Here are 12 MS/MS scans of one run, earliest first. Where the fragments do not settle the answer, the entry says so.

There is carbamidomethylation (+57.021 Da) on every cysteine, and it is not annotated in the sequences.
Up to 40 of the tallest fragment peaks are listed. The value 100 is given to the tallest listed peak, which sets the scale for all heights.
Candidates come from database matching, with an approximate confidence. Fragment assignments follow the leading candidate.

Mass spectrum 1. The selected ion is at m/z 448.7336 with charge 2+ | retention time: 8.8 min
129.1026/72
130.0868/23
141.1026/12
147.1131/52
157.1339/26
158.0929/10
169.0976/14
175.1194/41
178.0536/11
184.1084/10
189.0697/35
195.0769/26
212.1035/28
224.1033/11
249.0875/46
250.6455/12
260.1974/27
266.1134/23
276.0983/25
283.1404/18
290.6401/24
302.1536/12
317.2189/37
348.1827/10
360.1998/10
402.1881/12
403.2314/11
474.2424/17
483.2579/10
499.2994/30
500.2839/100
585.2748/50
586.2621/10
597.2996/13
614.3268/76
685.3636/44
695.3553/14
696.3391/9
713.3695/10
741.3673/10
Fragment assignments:
m/z 175.1194: y1
m/z 403.2314: y3
m/z 500.2839: y4
m/z 250.6455: y4(2+)
m/z 614.3268: y5
m/z 685.3636: y6
m/z 212.1035: b2
m/z 283.1404: b3
m/z 158.0929: y1-NH3
m/z 483.2579: y4-NH3
m/z 597.2996: y5-NH3
m/z 195.0769: b2-NH3
m/z 266.1134: b3-NH3
m/z 184.1084: a2
m/z 141.1026: int. PA-CO
m/z 169.0976: int. PA
Peptide: NPANPVQ(+0.98)R
Chance of being right: 98%
Chemical formula: C37H61N13O13; Share of listed intensity explained: 43%; Measured neutral mass: 895.453 Da

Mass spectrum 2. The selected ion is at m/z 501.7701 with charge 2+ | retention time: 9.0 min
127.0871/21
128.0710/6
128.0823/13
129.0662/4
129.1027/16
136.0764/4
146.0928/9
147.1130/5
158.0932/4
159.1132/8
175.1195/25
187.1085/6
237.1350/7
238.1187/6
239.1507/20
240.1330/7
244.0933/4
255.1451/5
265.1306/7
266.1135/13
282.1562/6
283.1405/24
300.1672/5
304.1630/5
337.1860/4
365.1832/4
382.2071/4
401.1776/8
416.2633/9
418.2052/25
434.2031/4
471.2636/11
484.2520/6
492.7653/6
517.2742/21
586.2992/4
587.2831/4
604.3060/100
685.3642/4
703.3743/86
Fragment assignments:
m/z 175.1195: y1
m/z 304.1630: y2
m/z 418.2052: y3
m/z 517.2742: y4
m/z 604.3060: y5
m/z 703.3743: y6
m/z 300.1672: b2
m/z 158.0932: y1-NH3
m/z 401.1776: y3-NH3
m/z 586.2992: y5-H2O
m/z 587.2831: y5-NH3
m/z 685.3642: y6-H2O
m/z 282.1562: b2-H2O
m/z 283.1405: b2-NH3
m/z 382.2071: b3-NH3
m/z 492.7653: parent-H2O(2+)
m/z 159.1132: int. VS-CO
m/z 187.1085: int. VS
m/z 244.0933: int. NE
Peptide: QK(+43.01)VSVNER
Chance of being right: 50%
Lower-ranked matches: (+43.01)-QKVSVNER [40%]
Positional isomers that this scan does not fully resolve.
Measured neutral mass: 1001.526 Da

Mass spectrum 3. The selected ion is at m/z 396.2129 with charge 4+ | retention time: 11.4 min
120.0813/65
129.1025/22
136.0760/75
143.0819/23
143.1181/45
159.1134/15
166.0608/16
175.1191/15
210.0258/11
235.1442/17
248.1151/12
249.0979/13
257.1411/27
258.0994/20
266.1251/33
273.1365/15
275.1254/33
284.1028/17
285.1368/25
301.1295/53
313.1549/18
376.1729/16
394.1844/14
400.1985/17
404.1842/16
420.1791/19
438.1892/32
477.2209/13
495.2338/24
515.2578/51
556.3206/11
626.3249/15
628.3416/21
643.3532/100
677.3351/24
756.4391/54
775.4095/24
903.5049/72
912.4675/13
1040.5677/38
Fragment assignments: none made
Peptide: no confident match
Measured neutral mass: 1580.822 Da

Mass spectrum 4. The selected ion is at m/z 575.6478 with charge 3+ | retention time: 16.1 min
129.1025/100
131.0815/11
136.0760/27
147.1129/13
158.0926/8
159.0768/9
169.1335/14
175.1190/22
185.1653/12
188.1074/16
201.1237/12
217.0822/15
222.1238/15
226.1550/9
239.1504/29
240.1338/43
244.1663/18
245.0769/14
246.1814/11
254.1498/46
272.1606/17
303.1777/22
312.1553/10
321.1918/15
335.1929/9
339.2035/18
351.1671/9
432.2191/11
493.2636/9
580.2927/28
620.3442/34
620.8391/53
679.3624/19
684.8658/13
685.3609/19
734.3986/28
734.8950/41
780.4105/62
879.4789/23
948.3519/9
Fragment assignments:
m/z 175.1190: y1
m/z 303.1777: y3
m/z 432.2191: y4
m/z 620.8391: y11(2+)
m/z 685.3609: y12(2+)
m/z 734.8950: y13(2+)
m/z 158.0926: y1-NH3
m/z 239.1504: b2-H2O
m/z 240.1338: b2-NH3
m/z 339.2035: b3-NH3
Peptide: QKVEPLRAELQ(+0.98)EGAR
Chance of being right: 75%
Lower-ranked matches: anything else [25%]
Measured neutral mass: 1723.922 Da

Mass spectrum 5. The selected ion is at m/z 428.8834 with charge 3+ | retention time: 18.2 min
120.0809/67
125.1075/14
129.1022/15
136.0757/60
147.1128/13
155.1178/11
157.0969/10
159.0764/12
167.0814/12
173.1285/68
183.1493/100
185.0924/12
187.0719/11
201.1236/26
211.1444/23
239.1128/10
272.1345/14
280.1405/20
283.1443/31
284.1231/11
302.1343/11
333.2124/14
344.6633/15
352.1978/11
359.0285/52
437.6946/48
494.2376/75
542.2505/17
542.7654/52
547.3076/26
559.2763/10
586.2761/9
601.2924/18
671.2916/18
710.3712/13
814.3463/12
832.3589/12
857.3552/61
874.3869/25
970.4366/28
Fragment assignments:
m/z 272.1345: y2
m/z 559.2763: y4
m/z 280.1405: y4(2+)
m/z 344.6633: y5(2+)
m/z 874.3869: y7
m/z 437.6946: y7(2+)
m/z 494.2376: y8(2+)
m/z 542.7654: y9(2+)
m/z 586.2761: y10(2+)
m/z 201.1236: b2
m/z 542.2505: y4-NH3
m/z 671.2916: y5-NH3
m/z 857.3552: y7-NH3
m/z 970.4366: y8-NH3
m/z 173.1285: a2
m/z 157.0969: int. SP-CO
m/z 159.0764: int. GE-CO
m/z 167.0814: int. SP-H2O
m/z 183.1493: int. PL-CO
m/z 185.0924: int. SP
m/z 187.0719: int. GE
m/z 211.1444: int. PL
Peptide: LSPLGEEMRD(-18.01)R
Chance of being right: 90%
Chemical formula: C53H89N17O18S; Share of listed intensity explained: 63%; Measured neutral mass: 1283.628 Da

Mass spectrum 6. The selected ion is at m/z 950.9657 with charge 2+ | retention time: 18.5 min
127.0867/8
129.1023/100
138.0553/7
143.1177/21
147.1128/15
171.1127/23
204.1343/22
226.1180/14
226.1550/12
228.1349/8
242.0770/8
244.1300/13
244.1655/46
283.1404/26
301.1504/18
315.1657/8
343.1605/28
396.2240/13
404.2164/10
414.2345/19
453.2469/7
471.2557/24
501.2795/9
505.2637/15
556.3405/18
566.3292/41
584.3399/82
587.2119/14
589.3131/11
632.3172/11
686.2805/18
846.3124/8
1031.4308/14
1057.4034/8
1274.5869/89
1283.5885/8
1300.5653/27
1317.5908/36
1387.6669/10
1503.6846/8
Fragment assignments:
m/z 147.1128: y1
m/z 244.1655: y2
m/z 632.3172: y5
m/z 1317.5908: y11
m/z 171.1127: b2
m/z 228.1349: b3
m/z 343.1605: b4
m/z 471.2557: b5
m/z 584.3399: b6
m/z 129.1023: y1-H2O
m/z 226.1550: y2-H2O
m/z 1300.5653: y11-NH3
m/z 453.2469: b5-H2O
m/z 566.3292: b6-H2O
m/z 143.1177: a2
m/z 315.1657: a4
m/z 244.1300: int. DK
m/z 301.1504: int. GDK
m/z 414.2345: int. GDKL
m/z 587.2119: int. PECEA
m/z 686.2805: int. PECEAV
Peptide: AVGDKLPECEAVCGK(+43.01)PK
Chance of being right: 75%
Lower-ranked matches: anything else [25%]
Measured neutral mass: 1899.917 Da

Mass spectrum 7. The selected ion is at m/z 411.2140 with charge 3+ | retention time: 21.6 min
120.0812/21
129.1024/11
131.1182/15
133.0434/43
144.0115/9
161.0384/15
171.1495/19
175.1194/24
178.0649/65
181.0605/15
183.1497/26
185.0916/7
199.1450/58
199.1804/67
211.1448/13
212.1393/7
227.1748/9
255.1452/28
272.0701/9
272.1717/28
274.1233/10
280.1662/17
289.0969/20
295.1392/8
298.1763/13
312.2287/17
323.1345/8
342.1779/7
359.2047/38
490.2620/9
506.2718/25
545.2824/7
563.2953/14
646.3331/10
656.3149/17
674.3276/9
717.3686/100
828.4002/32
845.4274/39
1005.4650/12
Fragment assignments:
m/z 175.1194: y1
m/z 272.1717: y2
m/z 359.2047: y3
m/z 506.2718: y4
m/z 563.2953: y5
m/z 646.3331: y6
m/z 717.3686: y7
m/z 845.4274: y8
m/z 1005.4650: y9
m/z 227.1748: b2
m/z 255.1452: y2-NH3
m/z 342.1779: y3-NH3
m/z 545.2824: y5-H2O
m/z 828.4002: y8-NH3
m/z 199.1804: a2
m/z 185.0916: int. SP
m/z 274.1233: int. IC
m/z 289.0969: int. CQ
m/z 120.0812: Imm-F
m/z 133.0434: Imm-C(cam)
Peptide: LICQAT(-18.01)GFSPR
Chance of being right: 90%
Chemical formula: C54H86N16O15S; Share of listed intensity explained: 60%; Measured neutral mass: 1230.620 Da

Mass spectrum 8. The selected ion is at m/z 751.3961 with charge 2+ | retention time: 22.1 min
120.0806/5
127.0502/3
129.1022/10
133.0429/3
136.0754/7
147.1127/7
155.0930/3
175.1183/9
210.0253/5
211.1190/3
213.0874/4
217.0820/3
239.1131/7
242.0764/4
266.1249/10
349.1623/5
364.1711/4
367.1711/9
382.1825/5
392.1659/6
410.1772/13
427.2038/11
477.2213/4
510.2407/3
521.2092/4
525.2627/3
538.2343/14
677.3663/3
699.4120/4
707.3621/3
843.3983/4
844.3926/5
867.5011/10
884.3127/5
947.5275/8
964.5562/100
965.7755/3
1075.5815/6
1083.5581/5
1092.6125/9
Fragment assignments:
m/z 175.1183: y1
m/z 699.4120: y6
m/z 867.5011: y8
m/z 964.5562: y9
m/z 1092.6125: y10
m/z 410.1772: b3
m/z 538.2343: b4
m/z 947.5275: y9-NH3
m/z 1075.5815: y10-NH3
m/z 392.1659: b3-H2O
m/z 521.2092: b4-NH3
m/z 382.1825: a3
m/z 510.2407: a4
m/z 211.1190: int. TH-CO
m/z 239.1131: int. TH
m/z 266.1249: int. HQ
m/z 349.1623: int. THQ-H2O
m/z 367.1711: int. THQ
Peptide: (+43.01)-QTHQPPAPNSLIR
Chance of being right: 40%
Lower-ranked matches: anything else [60%]
Measured neutral mass: 1500.778 Da

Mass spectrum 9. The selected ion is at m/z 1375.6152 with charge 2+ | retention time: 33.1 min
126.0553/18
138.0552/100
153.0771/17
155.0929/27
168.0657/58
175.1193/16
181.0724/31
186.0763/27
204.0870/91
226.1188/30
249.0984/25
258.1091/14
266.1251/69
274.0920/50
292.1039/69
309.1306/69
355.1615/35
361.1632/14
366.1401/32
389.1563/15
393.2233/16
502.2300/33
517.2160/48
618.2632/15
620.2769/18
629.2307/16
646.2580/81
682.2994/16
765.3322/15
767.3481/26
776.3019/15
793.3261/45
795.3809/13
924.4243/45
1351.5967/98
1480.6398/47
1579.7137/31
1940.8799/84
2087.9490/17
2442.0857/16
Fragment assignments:
m/z 175.1193: y1
m/z 393.2233: y3
m/z 682.2994: y5
m/z 795.3809: y6
m/z 924.4243: y7
m/z 1351.5967: y11
m/z 1480.6398: y12
m/z 1579.7137: y13
m/z 1940.8799: y16
m/z 2087.9490: y17
m/z 2442.0857: y20
m/z 181.0724: b1
m/z 309.1306: b2
m/z 292.1039: b2-NH3
m/z 389.1563: b3-NH3
m/z 517.2160: b4-NH3
m/z 646.2580: b5-NH3
m/z 793.3261: b6-NH3
m/z 153.0771: a1
m/z 226.1188: int. QP
m/z 258.1091: int. QE
m/z 355.1615: int. PQE
m/z 502.2300: int. PQEF
Peptide: (+43.01)-HQPQEFPTYVEPTNDEICEAFR
Chance of being right: 90%
Chemical formula: C120H172N32O41S; Share of listed intensity explained: 59%; Measured neutral mass: 2749.216 Da

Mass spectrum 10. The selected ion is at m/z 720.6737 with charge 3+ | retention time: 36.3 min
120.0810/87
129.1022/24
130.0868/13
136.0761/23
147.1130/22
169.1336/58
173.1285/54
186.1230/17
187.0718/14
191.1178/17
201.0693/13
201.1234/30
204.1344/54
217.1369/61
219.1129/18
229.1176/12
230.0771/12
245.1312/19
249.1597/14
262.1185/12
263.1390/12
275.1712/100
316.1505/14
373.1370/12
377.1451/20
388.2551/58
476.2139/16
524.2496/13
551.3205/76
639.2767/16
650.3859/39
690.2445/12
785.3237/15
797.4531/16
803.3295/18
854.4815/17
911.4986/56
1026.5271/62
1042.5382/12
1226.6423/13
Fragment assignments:
m/z 147.1130: y1
m/z 204.1344: y2
m/z 275.1712: y3
m/z 388.2551: y4
m/z 551.3205: y5
m/z 650.3859: y6
m/z 797.4531: y7
m/z 854.4815: y8
m/z 911.4986: y9
m/z 1026.5271: y10
m/z 1226.6423: y12
m/z 245.1312: b2
m/z 803.3295: b8
m/z 129.1022: y1-H2O
m/z 130.0868: y1-NH3
m/z 186.1230: y2-H2O
m/z 217.1369: a2
m/z 173.1285: int. SL-CO
m/z 187.0718: int. GE
m/z 201.1234: int. SL
m/z 229.1176: int. LD
m/z 230.0771: int. DGG
m/z 262.1185: int. GGF
m/z 263.1390: int. VY
m/z 316.1505: int. SLD
m/z 373.1370: int. N(+0.98)GEA
m/z 377.1451: int. DGGF
m/z 120.0810: Imm-F
m/z 136.0761: Imm-Y
Peptide: IMN(+0.98)GEADAMSLDGGFVYIAGK
Chance of being right: 90%
Chemical formula: C94H146N22O32S2; Share of listed intensity explained: 82%; Measured neutral mass: 2158.999 Da

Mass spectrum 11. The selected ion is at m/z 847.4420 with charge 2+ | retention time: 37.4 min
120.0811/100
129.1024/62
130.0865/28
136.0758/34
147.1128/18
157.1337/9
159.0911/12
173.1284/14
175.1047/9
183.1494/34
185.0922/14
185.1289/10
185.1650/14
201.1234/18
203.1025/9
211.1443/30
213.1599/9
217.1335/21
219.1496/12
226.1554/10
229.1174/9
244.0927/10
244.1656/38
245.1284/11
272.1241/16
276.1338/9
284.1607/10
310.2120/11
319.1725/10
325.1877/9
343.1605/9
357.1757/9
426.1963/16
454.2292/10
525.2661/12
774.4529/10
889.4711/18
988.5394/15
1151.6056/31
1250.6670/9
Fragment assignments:
m/z 319.1725: y3
m/z 774.4529: y7
m/z 889.4711: y8
m/z 988.5394: y9
m/z 1151.6056: y10
m/z 1250.6670: y11
m/z 272.1241: b2
m/z 343.1605: b3
m/z 426.1963: b4-H2O
m/z 525.2661: b5-H2O
m/z 136.0758: Imm-Y
Peptide: (+43.01)-DLATVYVDVLKDSGR
Chance of being right: 55%
Lower-ranked matches: anything else [45%]
Measured neutral mass: 1692.869 Da

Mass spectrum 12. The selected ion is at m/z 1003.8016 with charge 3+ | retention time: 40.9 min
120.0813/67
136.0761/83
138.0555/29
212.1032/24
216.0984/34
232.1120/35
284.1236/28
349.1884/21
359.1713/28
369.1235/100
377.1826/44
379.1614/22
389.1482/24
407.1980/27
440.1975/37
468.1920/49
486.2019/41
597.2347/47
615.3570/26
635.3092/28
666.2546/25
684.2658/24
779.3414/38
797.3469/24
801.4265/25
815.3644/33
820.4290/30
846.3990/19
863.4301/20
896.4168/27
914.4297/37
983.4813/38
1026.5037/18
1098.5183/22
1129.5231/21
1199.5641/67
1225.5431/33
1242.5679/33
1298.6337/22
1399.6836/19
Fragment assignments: none made
Peptide: not identified
Measured neutral mass: 3008.383 Da

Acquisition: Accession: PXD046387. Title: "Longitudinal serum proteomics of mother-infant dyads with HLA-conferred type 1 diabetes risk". Species sampled: Homo sapiens. Serum proteomes were profiled longitudinally in mother-infant dyads with HLA-conferred type 1 diabetes susceptibility, where infants were weaned to extensively hydrolyzed or regular infant formula. Maternal samples were taken in pregnancy, at delivery and postpartum, and infant samples from cord blood onward, to study feeding effects, dyad correlations and perinatal and age-related changes. Sample details: material: serum; clinical group: HLA-conferred type 1 diabetes risk; time: time of delivery. The digest was prepared with trypsin. Fragmentation was carried out by HCD, with Q Exactive HF as the instrument.